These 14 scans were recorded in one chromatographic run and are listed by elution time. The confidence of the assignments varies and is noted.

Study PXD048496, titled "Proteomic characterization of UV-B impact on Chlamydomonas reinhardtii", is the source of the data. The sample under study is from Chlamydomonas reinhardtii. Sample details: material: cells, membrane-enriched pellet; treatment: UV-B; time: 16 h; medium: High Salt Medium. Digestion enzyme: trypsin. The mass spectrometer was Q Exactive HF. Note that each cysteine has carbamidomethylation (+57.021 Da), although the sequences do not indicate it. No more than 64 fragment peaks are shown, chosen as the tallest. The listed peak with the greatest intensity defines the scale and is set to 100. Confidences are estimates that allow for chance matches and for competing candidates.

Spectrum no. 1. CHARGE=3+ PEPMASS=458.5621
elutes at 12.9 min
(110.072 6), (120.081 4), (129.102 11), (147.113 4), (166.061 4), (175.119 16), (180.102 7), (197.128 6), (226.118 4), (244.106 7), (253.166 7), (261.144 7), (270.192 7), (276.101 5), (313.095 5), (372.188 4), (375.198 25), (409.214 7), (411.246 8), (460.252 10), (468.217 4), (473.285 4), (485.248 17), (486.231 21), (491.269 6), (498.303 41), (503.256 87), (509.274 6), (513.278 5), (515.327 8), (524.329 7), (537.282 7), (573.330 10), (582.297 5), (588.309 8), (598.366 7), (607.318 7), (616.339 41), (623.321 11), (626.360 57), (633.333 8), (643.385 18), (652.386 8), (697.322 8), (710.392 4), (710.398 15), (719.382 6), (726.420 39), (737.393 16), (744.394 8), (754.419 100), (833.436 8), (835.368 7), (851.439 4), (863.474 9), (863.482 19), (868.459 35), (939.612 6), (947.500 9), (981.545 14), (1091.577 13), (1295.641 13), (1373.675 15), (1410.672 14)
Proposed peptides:
- (fo)-HM(ox)PTPNQLHVR (35%)
Identified fragments:
(110.072 6) <imm H>, (120.081 4) <n/a>, (129.102 11) <n/a>, (147.113 4) <n/a>, (166.061 4) <b1>, (175.119 16) <y1>, (180.102 7) <n/a>, (197.128 6) <n/a>, (226.118 4) <n/a>, (244.106 7) <n/a>, (253.166 7) <n/a>, (261.144 7) <n/a>, (270.192 7) <n/a>, (276.101 5) <n/a>, (313.095 5) <b2>, (372.188 4) <n/a>, (375.198 25) <n/a>, (409.214 7) <n/a>, (411.246 8) <y3>, (460.252 10) <n/a>, (468.217 4) <n/a>, (473.285 4) <n/a>, (485.248 17) <n/a>, (486.231 21) <n/a>, (491.269 6) <n/a>, (498.303 41) <n/a>, (503.256 87) <n/a>, (509.274 6) <n/a>, (513.278 5) <n/a>, (515.327 8) <n/a>, (524.329 7) <y4>, (537.282 7) <n/a>, (573.330 10) <n/a>, (582.297 5) <n/a>, (588.309 8) <n/a>, (598.366 7) <n/a>, (607.318 7) <n/a>, (616.339 41) <n/a>, (623.321 11) <n/a>, (626.360 57) <n/a>, (633.333 8) <n/a>, (643.385 18) <n/a>, (652.386 8) <y5>, (697.322 8) <n/a>, (710.392 4) <n/a>, (710.398 15) <n/a>, (719.382 6) <n/a>, (726.420 39) <n/a>, (737.393 16) <n/a>, (744.394 8) <n/a>, (754.419 100) <n/a>, (833.436 8) <n/a>, (835.368 7) <n/a>, (851.439 4) <n/a>, (863.474 9) <n/a>, (863.482 19) <y7>, (868.459 35) <n/a>, (939.612 6) <n/a>, (947.500 9) <y8-NH3>, (981.545 14) <n/a>, (1091.577 13) <n/a>, (1295.641 13) <n/a>, (1373.675 15) <p>, (1410.672 14) <n/a>

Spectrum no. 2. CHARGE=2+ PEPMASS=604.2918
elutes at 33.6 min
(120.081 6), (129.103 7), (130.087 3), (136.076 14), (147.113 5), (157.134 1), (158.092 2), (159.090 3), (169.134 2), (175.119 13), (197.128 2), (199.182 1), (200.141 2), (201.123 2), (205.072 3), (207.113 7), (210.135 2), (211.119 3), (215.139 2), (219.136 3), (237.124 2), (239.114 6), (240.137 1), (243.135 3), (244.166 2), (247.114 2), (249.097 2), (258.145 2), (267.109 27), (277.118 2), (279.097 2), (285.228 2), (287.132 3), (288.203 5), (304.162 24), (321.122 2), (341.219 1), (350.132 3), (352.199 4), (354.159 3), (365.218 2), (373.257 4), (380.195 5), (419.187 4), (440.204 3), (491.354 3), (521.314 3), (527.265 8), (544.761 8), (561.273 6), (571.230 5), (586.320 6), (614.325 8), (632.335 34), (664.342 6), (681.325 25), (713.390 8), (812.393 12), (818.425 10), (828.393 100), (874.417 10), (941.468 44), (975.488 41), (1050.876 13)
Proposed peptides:
- (fo)-THIFYVDER (85%)
Order not fixed by the main ion series: T1-H2, Y5-V6
Identified fragments:
(120.081 6) <imm F>, (129.103 7) <n/a>, (130.087 3) <n/a>, (136.076 14) <imm Y>, (147.113 5) <n/a>, (157.134 1) <n/a>, (158.092 2) <y1-NH3>, (159.090 3) <n/a>, (169.134 2) <n/a>, (175.119 13) <y1>, (197.128 2) <n/a>, (199.182 1) <n/a>, (200.141 2) <n/a>, (201.123 2) <n/a>, (205.072 3) <n/a>, (207.113 7) <n/a>, (210.135 2) <n/a>, (211.119 3) <n/a>, (215.139 2) <n/a>, (219.136 3) <n/a>, (237.124 2) <n/a>, (239.114 6) <a2>, (240.137 1) <n/a>, (243.135 3) <n/a>, (244.166 2) <n/a>, (247.114 2) <n/a>, (249.097 2) <b2-H2O>, (258.145 2) <n/a>, (267.109 27) <b2>, (277.118 2) <n/a>, (279.097 2) <n/a>, (285.228 2) <n/a>, (287.132 3) <y2-NH3>, (288.203 5) <n/a>, (304.162 24) <y2>, (321.122 2) <n/a>, (341.219 1) <n/a>, (350.132 3) <n/a>, (352.199 4) <a3>, (354.159 3) <n/a>, (365.218 2) <n/a>, (373.257 4) <n/a>, (380.195 5) <b3>, (419.187 4) <y3>, (440.204 3) <n/a>, (491.354 3) <n/a>, (521.314 3) <n/a>, (527.265 8) <b4>, (544.761 8) <n/a>, (561.273 6) <n/a>, (571.230 5) <n/a>, (586.320 6) <n/a>, (614.325 8) <n/a>, (632.335 34) <n/a>, (664.342 6) <n/a>, (681.325 25) <y5>, (713.390 8) <n/a>, (812.393 12) <n/a>, (818.425 10) <n/a>, (828.393 100) <y6>, (874.417 10) <n/a>, (941.468 44) <y7>, (975.488 41) <n/a>, (1050.876 13) <n/a>

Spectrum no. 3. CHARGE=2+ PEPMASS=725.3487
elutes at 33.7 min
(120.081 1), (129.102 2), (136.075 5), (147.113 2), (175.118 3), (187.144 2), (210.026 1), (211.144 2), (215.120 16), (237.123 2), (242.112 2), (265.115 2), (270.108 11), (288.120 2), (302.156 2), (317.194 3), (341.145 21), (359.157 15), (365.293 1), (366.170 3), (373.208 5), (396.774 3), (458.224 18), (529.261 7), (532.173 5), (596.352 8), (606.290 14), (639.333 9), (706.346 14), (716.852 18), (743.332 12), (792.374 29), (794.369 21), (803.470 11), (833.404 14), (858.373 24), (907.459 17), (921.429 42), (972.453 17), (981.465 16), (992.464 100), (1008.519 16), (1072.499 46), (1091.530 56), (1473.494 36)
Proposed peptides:
- (fo)-SATAVAESVSSDAAR (85%)
Order not fixed by the main ion series: S1-T3, S8-V9, S10-D12
Identified fragments:
(120.081 1) <n/a>, (129.102 2) <n/a>, (136.075 5) <n/a>, (147.113 2) <n/a>, (175.118 3) <y1>, (187.144 2) <n/a>, (210.026 1) <n/a>, (211.144 2) <n/a>, (215.120 16) <n/a>, (237.123 2) <n/a>, (242.112 2) <n/a>, (265.115 2) <n/a>, (270.108 11) <b3-H2O>, (288.120 2) <b3>, (302.156 2) <n/a>, (317.194 3) <y3>, (341.145 21) <b4-H2O>, (359.157 15) <b4>, (365.293 1) <n/a>, (366.170 3) <n/a>, (373.208 5) <n/a>, (396.774 3) <n/a>, (458.224 18) <b5>, (529.261 7) <b6>, (532.173 5) <n/a>, (596.352 8) <n/a>, (606.290 14) <y6>, (639.333 9) <n/a>, (706.346 14) <n/a>, (716.852 18) <n/a>, (743.332 12) <n/a>, (792.374 29) <y8>, (794.369 21) <n/a>, (803.470 11) <n/a>, (833.404 14) <n/a>, (858.373 24) <n/a>, (907.459 17) <n/a>, (921.429 42) <y9>, (972.453 17) <n/a>, (981.465 16) <n/a>, (992.464 100) <y10>, (1008.519 16) <n/a>, (1072.499 46) <n/a>, (1091.530 56) <y11>, (1473.494 36) <n/a>

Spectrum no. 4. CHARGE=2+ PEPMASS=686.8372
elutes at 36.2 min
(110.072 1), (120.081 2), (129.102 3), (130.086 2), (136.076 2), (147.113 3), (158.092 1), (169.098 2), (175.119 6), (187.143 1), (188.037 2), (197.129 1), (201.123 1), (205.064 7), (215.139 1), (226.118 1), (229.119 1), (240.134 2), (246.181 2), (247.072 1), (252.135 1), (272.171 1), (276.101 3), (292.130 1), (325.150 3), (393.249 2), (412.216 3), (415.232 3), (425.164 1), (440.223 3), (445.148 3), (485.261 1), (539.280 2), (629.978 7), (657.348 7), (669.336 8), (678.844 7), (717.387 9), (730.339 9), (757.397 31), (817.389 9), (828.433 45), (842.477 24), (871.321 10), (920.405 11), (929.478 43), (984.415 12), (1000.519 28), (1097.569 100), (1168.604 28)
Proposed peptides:
- GM(ox)APATAAPFN(-nh3)GLR (70%)
Identified fragments:
(110.072 1) <n/a>, (120.081 2) <imm F>, (129.102 3) <n/a>, (130.086 2) <n/a>, (136.076 2) <n/a>, (147.113 3) <n/a>, (158.092 1) <y1-NH3>, (169.098 2) <internal AP>, (175.119 6) <y1>, (187.143 1) <n/a>, (188.037 2) <n/a>, (197.129 1) <n/a>, (201.123 1) <n/a>, (205.064 7) <b2>, (215.139 1) <n/a>, (226.118 1) <n/a>, (229.119 1) <n/a>, (240.134 2) <internal APA>, (246.181 2) <n/a>, (247.072 1) <n/a>, (252.135 1) <n/a>, (272.171 1) <n/a>, (276.101 3) <b3>, (292.130 1) <n/a>, (325.150 3) <n/a>, (393.249 2) <n/a>, (412.216 3) <internal PATAA>, (415.232 3) <n/a>, (425.164 1) <n/a>, (440.223 3) <n/a>, (445.148 3) <n/a>, (485.261 1) <n/a>, (539.280 2) <n/a>, (629.978 7) <n/a>, (657.348 7) <n/a>, (669.336 8) <y6-NH3>, (678.844 7) <n/a>, (717.387 9) <n/a>, (730.339 9) <n/a>, (757.397 31) <y7>, (817.389 9) <n/a>, (828.433 45) <y8>, (842.477 24) <n/a>, (871.321 10) <n/a>, (920.405 11) <n/a>, (929.478 43) <y9>, (984.415 12) <n/a>, (1000.519 28) <y10>, (1097.569 100) <y11>, (1168.604 28) <y12>

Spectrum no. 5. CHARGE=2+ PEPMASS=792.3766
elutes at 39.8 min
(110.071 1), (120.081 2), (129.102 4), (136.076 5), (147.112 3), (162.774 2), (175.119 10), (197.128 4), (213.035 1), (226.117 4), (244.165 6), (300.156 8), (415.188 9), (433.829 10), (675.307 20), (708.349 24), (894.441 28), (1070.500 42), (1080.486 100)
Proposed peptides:
- (fo)-SLADVPPGDICAGQR (40%)
Identified fragments:
(110.071 1) <n/a>, (120.081 2) <n/a>, (129.102 4) <n/a>, (136.076 5) <n/a>, (147.112 3) <n/a>, (162.774 2) <n/a>, (175.119 10) <y1>, (197.128 4) <n/a>, (213.035 1) <n/a>, (226.117 4) <n/a>, (244.165 6) <n/a>, (300.156 8) <b3>, (415.188 9) <b4>, (433.829 10) <n/a>, (675.307 20) <n/a>, (708.349 24) <b7>, (894.441 28) <n/a>, (1070.500 42) <y10>, (1080.486 100) <n/a>

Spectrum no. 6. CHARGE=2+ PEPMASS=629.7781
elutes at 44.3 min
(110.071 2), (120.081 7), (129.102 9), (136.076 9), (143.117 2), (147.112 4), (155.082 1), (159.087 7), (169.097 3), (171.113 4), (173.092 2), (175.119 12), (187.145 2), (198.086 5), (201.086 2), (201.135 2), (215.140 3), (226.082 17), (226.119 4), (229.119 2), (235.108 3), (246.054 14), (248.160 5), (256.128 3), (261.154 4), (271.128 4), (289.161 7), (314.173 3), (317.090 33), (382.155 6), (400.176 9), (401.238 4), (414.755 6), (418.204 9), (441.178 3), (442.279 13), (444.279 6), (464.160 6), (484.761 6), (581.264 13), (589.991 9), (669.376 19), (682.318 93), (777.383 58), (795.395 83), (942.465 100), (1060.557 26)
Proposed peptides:
- (fo)-GCAFLTYENR (90%)
Order not fixed by the main ion series: G1-C2
Identified fragments:
(110.071 2) <n/a>, (120.081 7) <imm F>, (129.102 9) <n/a>, (136.076 9) <imm Y>, (143.117 2) <n/a>, (147.112 4) <n/a>, (155.082 1) <n/a>, (159.087 7) <n/a>, (169.097 3) <n/a>, (171.113 4) <n/a>, (173.092 2) <n/a>, (175.119 12) <y1>, (187.145 2) <internal LT-CO>, (198.086 5) <n/a>, (201.086 2) <n/a>, (201.135 2) <n/a>, (215.140 3) <internal LT>, (226.082 17) <n/a>, (226.119 4) <n/a>, (229.119 2) <n/a>, (235.108 3) <n/a>, (246.054 14) <b2>, (248.160 5) <n/a>, (256.128 3) <n/a>, (261.154 4) <n/a>, (271.128 4) <n/a>, (289.161 7) <y2>, (314.173 3) <n/a>, (317.090 33) <b3>, (382.155 6) <n/a>, (400.176 9) <n/a>, (401.238 4) <n/a>, (414.755 6) <n/a>, (418.204 9) <y3>, (441.178 3) <n/a>, (442.279 13) <n/a>, (444.279 6) <n/a>, (464.160 6) <b4>, (484.761 6) <n/a>, (581.264 13) <y4>, (589.991 9) <n/a>, (669.376 19) <n/a>, (682.318 93) <y5>, (777.383 58) <y6-H2O>, (795.395 83) <y6>, (942.465 100) <y7>, (1060.557 26) <n/a>

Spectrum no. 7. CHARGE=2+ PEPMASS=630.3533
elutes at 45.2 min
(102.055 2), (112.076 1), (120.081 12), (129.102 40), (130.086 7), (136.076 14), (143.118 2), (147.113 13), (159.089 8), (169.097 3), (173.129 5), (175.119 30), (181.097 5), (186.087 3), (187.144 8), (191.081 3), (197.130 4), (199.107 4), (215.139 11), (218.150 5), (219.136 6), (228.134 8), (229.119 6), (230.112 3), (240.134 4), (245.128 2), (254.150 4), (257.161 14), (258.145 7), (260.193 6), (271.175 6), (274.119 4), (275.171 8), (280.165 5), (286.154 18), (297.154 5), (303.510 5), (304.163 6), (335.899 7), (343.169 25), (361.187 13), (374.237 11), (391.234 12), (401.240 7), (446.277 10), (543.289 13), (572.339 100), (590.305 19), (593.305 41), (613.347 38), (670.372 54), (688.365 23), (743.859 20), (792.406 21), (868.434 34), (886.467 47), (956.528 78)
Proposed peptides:
- (fo)-FKGLDVPTVQK (85%)
Order not fixed by the main ion series: F1-K2, L4-V6, P7-T8
Identified fragments:
(102.055 2) <n/a>, (112.076 1) <n/a>, (120.081 12) <imm F>, (129.102 40) <y1-H2O>, (130.086 7) <y1-NH3>, (136.076 14) <n/a>, (143.118 2) <n/a>, (147.113 13) <y1>, (159.089 8) <n/a>, (169.097 3) <n/a>, (173.129 5) <n/a>, (175.119 30) <n/a>, (181.097 5) <n/a>, (186.087 3) <n/a>, (187.144 8) <n/a>, (191.081 3) <n/a>, (197.130 4) <n/a>, (199.107 4) <n/a>, (215.139 11) <n/a>, (218.150 5) <n/a>, (219.136 6) <n/a>, (228.134 8) <n/a>, (229.119 6) <n/a>, (230.112 3) <n/a>, (240.134 4) <n/a>, (245.128 2) <n/a>, (254.150 4) <n/a>, (257.161 14) <y2-H2O>, (258.145 7) <y2-NH3>, (260.193 6) <n/a>, (271.175 6) <n/a>, (274.119 4) <n/a>, (275.171 8) <y2>, (280.165 5) <n/a>, (286.154 18) <b2-H2O>, (297.154 5) <n/a>, (303.510 5) <n/a>, (304.163 6) <b2>, (335.899 7) <n/a>, (343.169 25) <n/a>, (361.187 13) <b3>, (374.237 11) <y3>, (391.234 12) <n/a>, (401.240 7) <n/a>, (446.277 10) <n/a>, (543.289 13) <n/a>, (572.339 100) <y5>, (590.305 19) <n/a>, (593.305 41) <n/a>, (613.347 38) <n/a>, (670.372 54) <n/a>, (688.365 23) <b6>, (743.859 20) <n/a>, (792.406 21) <n/a>, (868.434 34) <n/a>, (886.467 47) <b8>, (956.528 78) <n/a>

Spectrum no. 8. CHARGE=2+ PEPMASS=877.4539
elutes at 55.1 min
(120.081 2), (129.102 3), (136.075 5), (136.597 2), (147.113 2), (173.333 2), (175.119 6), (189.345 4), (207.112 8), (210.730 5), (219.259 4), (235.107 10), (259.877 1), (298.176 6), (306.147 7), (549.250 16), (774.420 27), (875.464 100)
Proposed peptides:
- SFASSGDLITPNTIMAK selected as M+1 (80%)
Identified fragments:
(120.081 2) <imm F>, (129.102 3) <y1-H2O>, (136.075 5) <n/a>, (136.597 2) <n/a>, (147.113 2) <y1>, (173.333 2) <n/a>, (175.119 6) <n/a>, (189.345 4) <n/a>, (207.112 8) <a2>, (210.730 5) <n/a>, (219.259 4) <n/a>, (235.107 10) <b2>, (259.877 1) <n/a>, (298.176 6) <n/a>, (306.147 7) <b3>, (549.250 16) <n/a>, (774.420 27) <y7>, (875.464 100) <y8>

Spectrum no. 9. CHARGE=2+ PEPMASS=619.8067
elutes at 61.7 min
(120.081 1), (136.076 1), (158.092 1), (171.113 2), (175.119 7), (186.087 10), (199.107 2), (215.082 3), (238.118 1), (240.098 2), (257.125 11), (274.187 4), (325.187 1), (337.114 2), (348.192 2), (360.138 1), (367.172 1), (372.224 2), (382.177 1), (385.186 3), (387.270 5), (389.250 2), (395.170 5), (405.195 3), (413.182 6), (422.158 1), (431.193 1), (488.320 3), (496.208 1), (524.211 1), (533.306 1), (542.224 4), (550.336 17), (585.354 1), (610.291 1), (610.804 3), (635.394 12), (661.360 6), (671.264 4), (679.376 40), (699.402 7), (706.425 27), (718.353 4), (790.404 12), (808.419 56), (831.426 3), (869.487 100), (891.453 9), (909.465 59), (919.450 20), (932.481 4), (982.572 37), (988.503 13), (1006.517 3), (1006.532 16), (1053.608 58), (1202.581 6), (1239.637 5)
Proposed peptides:
- (fo)-FGPTEEYIVR (85%)
Order not fixed by the main ion series: F1-G2
Identified fragments:
(120.081 1) <imm F>, (136.076 1) <imm Y>, (158.092 1) <y1-NH3>, (171.113 2) <internal PT-CO>, (175.119 7) <y1>, (186.087 10) <n/a>, (199.107 2) <internal PT>, (215.082 3) <b2-H2O>, (238.118 1) <n/a>, (240.098 2) <n/a>, (257.125 11) <n/a>, (274.187 4) <y2>, (325.187 1) <n/a>, (337.114 2) <n/a>, (348.192 2) <n/a>, (360.138 1) <internal TEE>, (367.172 1) <n/a>, (372.224 2) <n/a>, (382.177 1) <n/a>, (385.186 3) <n/a>, (387.270 5) <y3>, (389.250 2) <n/a>, (395.170 5) <n/a>, (405.195 3) <n/a>, (413.182 6) <b4-H2O>, (422.158 1) <internal EEY>, (431.193 1) <b4>, (488.320 3) <n/a>, (496.208 1) <n/a>, (524.211 1) <n/a>, (533.306 1) <y4-NH3>, (542.224 4) <b5-H2O>, (550.336 17) <y4>, (585.354 1) <n/a>, (610.291 1) <n/a>, (610.804 3) <p-H2O 2+>, (635.394 12) <n/a>, (661.360 6) <y5-H2O>, (671.264 4) <b6-H2O>, (679.376 40) <y5>, (699.402 7) <n/a>, (706.425 27) <n/a>, (718.353 4) <n/a>, (790.404 12) <y6-H2O>, (808.419 56) <y6>, (831.426 3) <n/a>, (869.487 100) <n/a>, (891.453 9) <y7-H2O>, (909.465 59) <y7>, (919.450 20) <n/a>, (932.481 4) <n/a>, (982.572 37) <n/a>, (988.503 13) <y8-H2O>, (1006.517 3) <y8>, (1006.532 16) <n/a>, (1053.608 58) <n/a>, (1202.581 6) <n/a>, (1239.637 5) <n/a>

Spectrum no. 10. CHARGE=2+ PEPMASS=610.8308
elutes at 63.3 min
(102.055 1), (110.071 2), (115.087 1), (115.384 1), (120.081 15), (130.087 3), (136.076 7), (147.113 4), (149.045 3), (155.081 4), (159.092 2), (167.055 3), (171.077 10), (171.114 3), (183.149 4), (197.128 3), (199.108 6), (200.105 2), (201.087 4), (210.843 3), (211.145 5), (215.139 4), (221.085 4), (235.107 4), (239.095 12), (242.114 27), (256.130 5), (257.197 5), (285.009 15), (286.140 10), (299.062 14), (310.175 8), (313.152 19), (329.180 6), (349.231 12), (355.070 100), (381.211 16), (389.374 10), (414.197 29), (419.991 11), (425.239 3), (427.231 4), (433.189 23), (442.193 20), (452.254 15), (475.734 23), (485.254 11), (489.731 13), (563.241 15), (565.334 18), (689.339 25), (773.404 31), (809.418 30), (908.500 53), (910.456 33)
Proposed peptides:
- (fo)-AAAAELTLAAYK (90%)
Order not fixed by the main ion series: A1-A2, L6-T7
Identified fragments:
(102.055 1) <imm E>, (110.071 2) <n/a>, (115.087 1) <n/a>, (115.384 1) <n/a>, (120.081 15) <n/a>, (130.087 3) <y1-NH3>, (136.076 7) <imm Y>, (147.113 4) <y1>, (149.045 3) <n/a>, (155.081 4) <n/a>, (159.092 2) <n/a>, (167.055 3) <n/a>, (171.077 10) <b2>, (171.114 3) <n/a>, (183.149 4) <n/a>, (197.128 3) <n/a>, (199.108 6) <n/a>, (200.105 2) <n/a>, (201.087 4) <n/a>, (210.843 3) <n/a>, (211.145 5) <n/a>, (215.139 4) <n/a>, (221.085 4) <n/a>, (235.107 4) <n/a>, (239.095 12) <n/a>, (242.114 27) <b3>, (256.130 5) <n/a>, (257.197 5) <n/a>, (285.009 15) <n/a>, (286.140 10) <n/a>, (299.062 14) <n/a>, (310.175 8) <y2>, (313.152 19) <b4>, (329.180 6) <n/a>, (349.231 12) <n/a>, (355.070 100) <n/a>, (381.211 16) <y3>, (389.374 10) <n/a>, (414.197 29) <a5>, (419.991 11) <n/a>, (425.239 3) <n/a>, (427.231 4) <n/a>, (433.189 23) <n/a>, (442.193 20) <b5>, (452.254 15) <y4>, (475.734 23) <n/a>, (485.254 11) <n/a>, (489.731 13) <n/a>, (563.241 15) <n/a>, (565.334 18) <y5>, (689.339 25) <n/a>, (773.404 31) <n/a>, (809.418 30) <n/a>, (908.500 53) <y8>, (910.456 33) <n/a>

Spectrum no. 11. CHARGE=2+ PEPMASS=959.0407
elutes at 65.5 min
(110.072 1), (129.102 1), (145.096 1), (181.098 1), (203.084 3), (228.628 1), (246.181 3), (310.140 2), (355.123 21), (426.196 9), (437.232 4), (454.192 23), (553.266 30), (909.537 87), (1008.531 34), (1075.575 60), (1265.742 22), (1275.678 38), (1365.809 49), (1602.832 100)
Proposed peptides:
- AN(-nh3)GEVVVDKIPAGPDLIVK (35%)
Identified fragments:
(110.072 1) <n/a>, (129.102 1) <y1-H2O>, (145.096 1) <n/a>, (181.098 1) <n/a>, (203.084 3) <n/a>, (228.628 1) <n/a>, (246.181 3) <y2>, (310.140 2) <n/a>, (355.123 21) <b4>, (426.196 9) <a5>, (437.232 4) <n/a>, (454.192 23) <b5>, (553.266 30) <b6>, (909.537 87) <y9>, (1008.531 34) <b10>, (1075.575 60) <n/a>, (1265.742 22) <y12>, (1275.678 38) <n/a>, (1365.809 49) <n/a>, (1602.832 100) <n/a>

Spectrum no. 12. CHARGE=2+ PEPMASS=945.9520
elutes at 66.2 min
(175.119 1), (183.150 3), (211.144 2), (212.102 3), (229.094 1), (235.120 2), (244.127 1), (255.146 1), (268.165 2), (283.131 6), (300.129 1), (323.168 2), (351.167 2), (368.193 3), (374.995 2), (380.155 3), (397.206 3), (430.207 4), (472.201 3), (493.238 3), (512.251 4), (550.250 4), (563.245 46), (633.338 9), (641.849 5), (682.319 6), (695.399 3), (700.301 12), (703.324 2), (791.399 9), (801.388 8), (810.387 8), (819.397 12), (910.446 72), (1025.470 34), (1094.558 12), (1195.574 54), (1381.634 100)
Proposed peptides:
- ANGGPLGEGLDPLHPGGAFD (90%)
Order not fixed by the main ion series: A1-G4, P5-L6, G7-E8, G9-L10, P12-L13, P15-D20
Identified fragments:
(175.119 1) <n/a>, (183.150 3) <internal PL-CO>, (211.144 2) <internal PL>, (212.102 3) <internal GGP>, (229.094 1) <internal NGG>, (235.120 2) <internal HP>, (244.127 1) <n/a>, (255.146 1) <n/a>, (268.165 2) <internal GPL>, (283.131 6) <n/a>, (300.129 1) <b4>, (323.168 2) <n/a>, (351.167 2) <n/a>, (368.193 3) <n/a>, (374.995 2) <n/a>, (380.155 3) <b5-NH3>, (397.206 3) <internal PLGE>, (430.207 4) <internal PGGAF>, (472.201 3) <n/a>, (493.238 3) <b6-NH3>, (512.251 4) <n/a>, (550.250 4) <n/a>, (563.245 46) <y6>, (633.338 9) <n/a>, (641.849 5) <n/a>, (682.319 6) <y14-H2O 2+>, (695.399 3) <n/a>, (700.301 12) <y7>, (703.324 2) <n/a>, (791.399 9) <n/a>, (801.388 8) <n/a>, (810.387 8) <n/a>, (819.397 12) <n/a>, (910.446 72) <y9>, (1025.470 34) <y10>, (1094.558 12) <n/a>, (1195.574 54) <y12>, (1381.634 100) <y14>

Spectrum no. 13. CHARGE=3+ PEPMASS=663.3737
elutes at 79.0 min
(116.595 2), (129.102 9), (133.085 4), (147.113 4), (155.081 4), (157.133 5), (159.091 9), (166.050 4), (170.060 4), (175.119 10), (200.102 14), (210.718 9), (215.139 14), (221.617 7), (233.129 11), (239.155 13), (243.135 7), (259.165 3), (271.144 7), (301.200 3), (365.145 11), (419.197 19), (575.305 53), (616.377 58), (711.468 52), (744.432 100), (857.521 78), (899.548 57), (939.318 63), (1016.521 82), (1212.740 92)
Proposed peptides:
- AQGEPYKLEILQSILQR selected as M+2 (90%)
Order not fixed by the main ion series: A1-Q2, G3-K7, L8-E9, S13-Q16
Identified fragments:
(116.595 2) <n/a>, (129.102 9) <n/a>, (133.085 4) <n/a>, (147.113 4) <n/a>, (155.081 4) <n/a>, (157.133 5) <n/a>, (159.091 9) <n/a>, (166.050 4) <n/a>, (170.060 4) <n/a>, (175.119 10) <y1>, (200.102 14) <b2>, (210.718 9) <n/a>, (215.139 14) <internal LE-CO>, (221.617 7) <n/a>, (233.129 11) <n/a>, (239.155 13) <n/a>, (243.135 7) <internal LE>, (259.165 3) <n/a>, (271.144 7) <n/a>, (301.200 3) <n/a>, (365.145 11) <n/a>, (419.197 19) <n/a>, (575.305 53) <n/a>, (616.377 58) <y5>, (711.468 52) <n/a>, (744.432 100) <y6>, (857.521 78) <y7>, (899.548 57) <n/a>, (939.318 63) <n/a>, (1016.521 82) <b9>, (1212.740 92) <y10>

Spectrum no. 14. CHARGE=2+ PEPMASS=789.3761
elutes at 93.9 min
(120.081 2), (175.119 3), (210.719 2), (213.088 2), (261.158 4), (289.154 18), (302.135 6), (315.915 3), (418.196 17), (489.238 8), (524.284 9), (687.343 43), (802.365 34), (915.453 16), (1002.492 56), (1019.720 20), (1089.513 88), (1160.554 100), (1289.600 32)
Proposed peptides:
- (fo)-FLEASSLDYTTFR (85%)
Order not fixed by the main ion series: F1-L2, T10-F12
Identified fragments:
(120.081 2) <imm F>, (175.119 3) <y1>, (210.719 2) <n/a>, (213.088 2) <n/a>, (261.158 4) <a2>, (289.154 18) <b2>, (302.135 6) <n/a>, (315.915 3) <n/a>, (418.196 17) <b3>, (489.238 8) <b4>, (524.284 9) <y4>, (687.343 43) <y5>, (802.365 34) <y6>, (915.453 16) <y7>, (1002.492 56) <y8>, (1019.720 20) <n/a>, (1089.513 88) <y9>, (1160.554 100) <y10>, (1289.600 32) <y11>